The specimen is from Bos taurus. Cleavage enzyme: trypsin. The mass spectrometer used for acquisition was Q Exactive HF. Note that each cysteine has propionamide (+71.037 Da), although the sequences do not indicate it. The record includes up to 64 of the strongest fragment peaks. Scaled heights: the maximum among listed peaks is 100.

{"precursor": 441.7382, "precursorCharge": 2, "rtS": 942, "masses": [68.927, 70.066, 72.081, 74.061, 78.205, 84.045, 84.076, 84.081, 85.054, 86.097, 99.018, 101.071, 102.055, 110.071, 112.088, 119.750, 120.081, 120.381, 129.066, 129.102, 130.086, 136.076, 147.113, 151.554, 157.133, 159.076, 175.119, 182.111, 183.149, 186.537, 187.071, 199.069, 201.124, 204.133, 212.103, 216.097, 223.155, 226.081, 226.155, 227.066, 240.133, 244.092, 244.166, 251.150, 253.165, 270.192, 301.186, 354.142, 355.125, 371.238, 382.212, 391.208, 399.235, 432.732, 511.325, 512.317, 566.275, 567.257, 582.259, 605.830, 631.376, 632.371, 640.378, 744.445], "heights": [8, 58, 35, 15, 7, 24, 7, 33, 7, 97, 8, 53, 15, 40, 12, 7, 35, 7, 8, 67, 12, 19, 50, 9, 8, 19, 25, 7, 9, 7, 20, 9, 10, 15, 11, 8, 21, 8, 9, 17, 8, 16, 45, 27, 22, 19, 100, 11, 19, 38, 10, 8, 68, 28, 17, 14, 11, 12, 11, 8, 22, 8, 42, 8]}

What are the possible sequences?
QDQPLPGK
Match probability: 0.98

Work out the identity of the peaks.
301.186,y3
86.097,immonium L/I
129.102,y1-H2O
70.066,immonium P
101.071,a1
147.113,y1
84.081,immonium K-NH3
432.732,p-H2O++
84.045,immonium Q-NH3
355.125,b3-NH3
511.325,y5
227.066,b2-NH3
244.092,b2
204.133,y2
130.086,y1-NH3
354.142,b3-H2O
226.081,b2-H2O
216.097,a2

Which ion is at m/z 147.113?
The ion y1 accounts for m/z 147.113: the last residue (K), charge 1+.

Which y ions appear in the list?
y1, y2, y3 and y5.

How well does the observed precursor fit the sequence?
The deviation from the calculated m/z of 441.7376 is +1.3 ppm.